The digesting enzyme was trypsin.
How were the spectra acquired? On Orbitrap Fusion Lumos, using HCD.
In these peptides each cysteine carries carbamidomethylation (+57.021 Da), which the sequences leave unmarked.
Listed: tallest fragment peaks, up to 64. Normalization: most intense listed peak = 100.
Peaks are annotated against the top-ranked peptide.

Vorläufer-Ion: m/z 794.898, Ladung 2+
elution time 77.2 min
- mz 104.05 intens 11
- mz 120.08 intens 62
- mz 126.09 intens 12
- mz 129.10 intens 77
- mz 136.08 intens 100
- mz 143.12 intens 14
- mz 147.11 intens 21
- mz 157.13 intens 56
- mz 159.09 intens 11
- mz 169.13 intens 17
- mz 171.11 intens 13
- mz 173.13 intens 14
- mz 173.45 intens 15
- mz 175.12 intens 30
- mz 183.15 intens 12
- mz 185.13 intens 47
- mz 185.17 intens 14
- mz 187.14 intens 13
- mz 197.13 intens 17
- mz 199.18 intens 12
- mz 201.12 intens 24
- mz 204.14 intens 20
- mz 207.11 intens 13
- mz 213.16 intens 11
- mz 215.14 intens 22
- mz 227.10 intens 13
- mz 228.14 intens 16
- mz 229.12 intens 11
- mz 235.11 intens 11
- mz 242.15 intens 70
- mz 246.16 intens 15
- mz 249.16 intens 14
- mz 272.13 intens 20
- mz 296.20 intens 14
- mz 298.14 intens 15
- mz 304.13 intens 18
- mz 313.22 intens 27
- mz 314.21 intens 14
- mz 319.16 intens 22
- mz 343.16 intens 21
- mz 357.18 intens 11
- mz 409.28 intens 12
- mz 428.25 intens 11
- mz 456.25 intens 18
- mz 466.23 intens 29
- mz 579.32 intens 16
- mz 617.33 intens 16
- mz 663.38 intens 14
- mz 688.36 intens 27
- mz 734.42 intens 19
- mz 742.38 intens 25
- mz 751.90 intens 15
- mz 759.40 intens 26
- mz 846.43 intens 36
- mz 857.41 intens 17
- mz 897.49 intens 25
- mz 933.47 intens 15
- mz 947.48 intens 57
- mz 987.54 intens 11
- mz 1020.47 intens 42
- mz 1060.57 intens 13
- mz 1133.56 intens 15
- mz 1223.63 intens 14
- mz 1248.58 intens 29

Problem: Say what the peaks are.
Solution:
y1+ +K	147.11
y2+ +G	204.14
y3+ +D	319.16
y4+ +F	466.23
y5+ +L	579.32
y6+ +Y	742.38
y7+ +D	857.41
y8+ +Y	1020.47
y9+ +I	1133.56
y10+ +D	1248.58
b2+ +IA	185.13
b3+ +G	242.15
b5+ +VD	456.25
y1-H2O+	129.10
a2+	157.13
a5+	428.25
int. DI-CO	201.12
int. AGV	228.14
int. DI	229.12
int. GVD	272.13
int. AGVD	343.16
imm F	120.08
imm Y	136.08

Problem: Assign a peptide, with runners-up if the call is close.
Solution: IAGVDIYDYLFDGK
Assignment confidence: 99%

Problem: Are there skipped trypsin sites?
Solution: Missed cleavages: none.

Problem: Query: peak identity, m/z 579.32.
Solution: The peak at m/z 579.32 is the ion y5+, which here means the last 5 residues (LFDGK), charge 1+.

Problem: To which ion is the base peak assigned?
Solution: The signal at m/z 136.08 corresponds to imm Y, namely the immonium ion of tyrosine.

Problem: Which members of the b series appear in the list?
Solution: b2, b3 and b5.